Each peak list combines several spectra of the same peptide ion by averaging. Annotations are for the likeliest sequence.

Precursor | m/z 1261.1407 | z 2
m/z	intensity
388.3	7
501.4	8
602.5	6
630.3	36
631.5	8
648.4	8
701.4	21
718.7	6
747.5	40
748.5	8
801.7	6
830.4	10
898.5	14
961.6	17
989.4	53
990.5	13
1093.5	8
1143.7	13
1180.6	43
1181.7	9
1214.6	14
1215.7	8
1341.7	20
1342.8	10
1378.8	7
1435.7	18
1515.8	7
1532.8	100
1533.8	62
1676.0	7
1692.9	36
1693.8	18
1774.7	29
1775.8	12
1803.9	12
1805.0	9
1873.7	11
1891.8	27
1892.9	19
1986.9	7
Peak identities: y6 (648.4) | y7 +V (747.5) | y10 +C[Carbamidomethyl]AD (1093.5) | y11 +S (1180.6) | y13 +VV (1378.8) | y14 +G (1435.7) | y14++ (718.7) | y15 +P (1532.8) | y16 +C[Carbamidomethyl] (1692.9) | y18 +AQ (1891.8) | b2 +[TMT6plex]-AS (388.3) | b3 +L (501.4) | b4 +E (630.3) | b5 +A (701.4) | b7 +QC[Carbamidomethyl] (989.4) | b9 +PG (1143.7) | b11 +VV (1341.7) | b15 (1774.7) | b16 +V (1873.7) | b17 +L (1986.9) | y15-NH3 (1515.8) | y16-NH3 (1676.0) | y17-NH3 (1803.9) | a4 (602.5) | a6 (801.7) | a7 (961.6) | a10 (1214.6) | b4 isotope (631.5) | y7 isotope (748.5) | b7 isotope (990.5) | y11 isotope (1181.7) | b11 isotope (1342.8) | y15 isotope (1533.8) | y16 isotope (1693.8) | b15 isotope (1775.8) | y17-NH3 isotope (1805.0) | y18 isotope (1892.9)
Peptide: [TMT6plex]-ASLEAQC[Carbamidomethyl]PGVVSC[Carbamidomethyl]ADVLAFAAR
How sure: 0.99
Theoretical neutral mass: 2520.2668 Da
Bonds covered: 13 of 21
Order not shown by the fragments: A1-S2, C13-D15, A18-R22

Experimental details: Sampled organism(s): Zea mays. Note that fragmentation was by CID. Fragment tolerance: 0.5 m/z.